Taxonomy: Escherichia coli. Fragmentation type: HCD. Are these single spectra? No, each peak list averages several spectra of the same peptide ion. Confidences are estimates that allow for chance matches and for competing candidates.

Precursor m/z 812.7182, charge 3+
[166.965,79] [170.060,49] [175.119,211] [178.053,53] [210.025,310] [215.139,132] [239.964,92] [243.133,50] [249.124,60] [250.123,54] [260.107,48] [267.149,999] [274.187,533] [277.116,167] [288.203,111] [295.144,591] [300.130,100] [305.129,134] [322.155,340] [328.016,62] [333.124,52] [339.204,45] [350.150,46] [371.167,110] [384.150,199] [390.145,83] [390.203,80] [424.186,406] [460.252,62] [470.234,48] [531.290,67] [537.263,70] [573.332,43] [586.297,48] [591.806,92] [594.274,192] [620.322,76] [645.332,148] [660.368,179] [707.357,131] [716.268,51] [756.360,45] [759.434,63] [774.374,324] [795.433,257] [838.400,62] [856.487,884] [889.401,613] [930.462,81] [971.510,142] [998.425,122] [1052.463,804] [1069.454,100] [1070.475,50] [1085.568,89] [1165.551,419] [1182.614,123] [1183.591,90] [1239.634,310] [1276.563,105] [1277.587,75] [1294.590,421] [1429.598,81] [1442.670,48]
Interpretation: M(ox)EQTWRWYGPNDPVSLADVR
Match confidence: 0.75
Lower-ranked matches: MEQTW(ox)RWYGPNDPVSLADVR (0.10); MEQTWRW(ox)YGPNDPVSLADVR (0.10)
Too few site-determining ions to place the modification firmly.
Protein: Mannonate dehydratase (uxuA, P24215); Residues: 1-20; Protein's organism: Escherichia coli
Labelled peaks for the leading candidate: [(175.119, "y1"), (274.187, "y2"), (460.252, "y4"), (573.332, "y5"), (660.368, "y6"), (759.434, "y7"), (856.487, "y8"), (971.510, "y9"), (1085.568, "y10"), (1182.614, "y11"), (591.806, "y11^2+"), (1239.634, "y12"), (620.322, "y12^2+"), (384.150, "internal GPND"), (424.186, "internal PNDP")]